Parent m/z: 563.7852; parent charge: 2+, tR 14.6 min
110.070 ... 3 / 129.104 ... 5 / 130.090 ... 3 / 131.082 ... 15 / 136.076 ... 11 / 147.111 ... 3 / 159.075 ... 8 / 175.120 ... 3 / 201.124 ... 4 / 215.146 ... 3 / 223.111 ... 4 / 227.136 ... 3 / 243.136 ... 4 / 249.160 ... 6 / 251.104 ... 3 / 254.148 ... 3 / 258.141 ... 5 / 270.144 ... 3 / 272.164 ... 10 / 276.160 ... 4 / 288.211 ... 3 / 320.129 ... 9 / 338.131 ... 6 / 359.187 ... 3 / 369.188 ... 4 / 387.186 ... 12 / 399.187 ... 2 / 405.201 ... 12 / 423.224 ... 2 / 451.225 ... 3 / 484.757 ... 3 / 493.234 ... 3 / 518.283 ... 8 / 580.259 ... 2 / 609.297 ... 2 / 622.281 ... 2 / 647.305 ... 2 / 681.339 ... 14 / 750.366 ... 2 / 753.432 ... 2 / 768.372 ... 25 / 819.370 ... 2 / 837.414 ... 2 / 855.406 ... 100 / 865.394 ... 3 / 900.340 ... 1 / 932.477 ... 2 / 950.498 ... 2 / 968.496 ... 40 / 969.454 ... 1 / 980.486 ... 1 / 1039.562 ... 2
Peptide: SAISSYIEEK 0.99
PTMs: none
Molecular formula: C49H79N11O19
Backbone bonds with an ion: 8 of 9
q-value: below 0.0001
Neutral mass: 1125.556 Da
Order not fixed by the main ion series: S1-A2
Matched peaks: 131.082: a(2), 136.076: imm(Y), 147.111: y(1), 159.075: b(2), 201.124: int. IS, 243.136: int. IE, 251.104: int. SY, 254.148: b(3)-H2O, 258.141: y(2)-H2O, 272.164: b(3), 276.160: y(2), 359.187: b(4), 387.186: y(3)-H2O, 405.201: y(3), 484.757: y(8)(2+), 493.234: int. SYIE, 518.283: y(4), 609.297: b(6), 681.339: y(5), 750.366: y(6)-H2O, 768.372: y(6), 837.414: y(7)-H2O, 855.406: y(7), 950.498: y(8)-H2O, 968.496: y(8)

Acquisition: Experimental condition: organism: Hordeum vulgare; strain: Golden Promise; material: embryo; extract: phosphopeptide enrichment (HAMMOC, titania). Proteolytic enzyme: trypsin. MS instrument: TripleTOF 5600.